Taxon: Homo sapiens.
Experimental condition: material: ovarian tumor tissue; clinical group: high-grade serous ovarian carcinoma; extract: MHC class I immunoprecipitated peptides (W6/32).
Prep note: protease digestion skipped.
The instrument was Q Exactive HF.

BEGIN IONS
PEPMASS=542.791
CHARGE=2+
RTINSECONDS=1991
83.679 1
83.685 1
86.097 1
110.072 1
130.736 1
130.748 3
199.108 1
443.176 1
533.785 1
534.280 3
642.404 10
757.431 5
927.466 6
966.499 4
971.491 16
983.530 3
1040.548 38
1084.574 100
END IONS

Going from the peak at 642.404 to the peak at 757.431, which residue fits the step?
For a gap of 115.027, the match is aspartate (D), with residue mass 115.027.

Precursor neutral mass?
In daltons, 1083.567, from (m/z − 1.00728) × 2.

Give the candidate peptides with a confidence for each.
TPEDRRPTL (99%)

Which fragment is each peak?
86.10 is imm L/I | 199.11 is b2 | 443.18 is b4 | 533.79 is precursor-H2O^2+ | 534.28 is precursor-NH3^2+ | 642.40 is y5 | 757.43 is y6 | 966.50 is y8-NH3 | 983.53 is y8 | 1084.57 is precursor

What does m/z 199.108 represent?
The signal at m/z 199.108 corresponds to b2, namely the first 2 residues (TP), charge 1+.

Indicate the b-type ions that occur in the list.
b2 and b4.